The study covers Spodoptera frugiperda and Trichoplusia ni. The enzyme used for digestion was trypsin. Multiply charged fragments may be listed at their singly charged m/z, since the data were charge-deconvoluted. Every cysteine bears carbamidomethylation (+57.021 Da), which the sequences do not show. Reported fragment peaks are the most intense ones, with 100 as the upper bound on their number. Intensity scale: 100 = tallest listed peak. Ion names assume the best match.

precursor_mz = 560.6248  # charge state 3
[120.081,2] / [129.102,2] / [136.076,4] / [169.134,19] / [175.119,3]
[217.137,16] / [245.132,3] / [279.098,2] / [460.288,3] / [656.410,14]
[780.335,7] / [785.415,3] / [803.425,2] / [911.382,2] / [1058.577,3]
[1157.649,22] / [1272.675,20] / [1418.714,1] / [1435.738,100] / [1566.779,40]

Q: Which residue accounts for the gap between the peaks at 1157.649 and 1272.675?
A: The gap comes to 115.026. The residue that fits is aspartate (D), residue mass 115.027.

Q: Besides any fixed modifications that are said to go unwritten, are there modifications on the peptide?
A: No modification to report.

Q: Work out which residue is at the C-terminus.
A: Arginine (R)

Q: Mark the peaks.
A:
| m/z | ion |
|---|---|
| 136.076 | immonium Y |
| 175.119 | y1 |
| 217.137 | a2 |
| 245.132 | b2 |
| 279.098 | int YD |
| 460.288 | y4 |
| 656.410 | y6 |
| 1058.577 | y9 |
| 1157.649 | y10 |
| 1272.675 | y11 |
| 1418.714 | y12-NH3 |
| 1435.738 | y12 |
| 1566.779 | y13 |

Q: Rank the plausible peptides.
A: LMYDVMRDPVTIAR
Confidence: 0.99

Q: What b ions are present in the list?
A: b2.

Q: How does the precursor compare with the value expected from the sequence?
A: Calculated m/z 560.6251 implies an error of -0.5 ppm.

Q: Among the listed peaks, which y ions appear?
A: y1, y4, y6, y9, y10, y11, y12 and y13.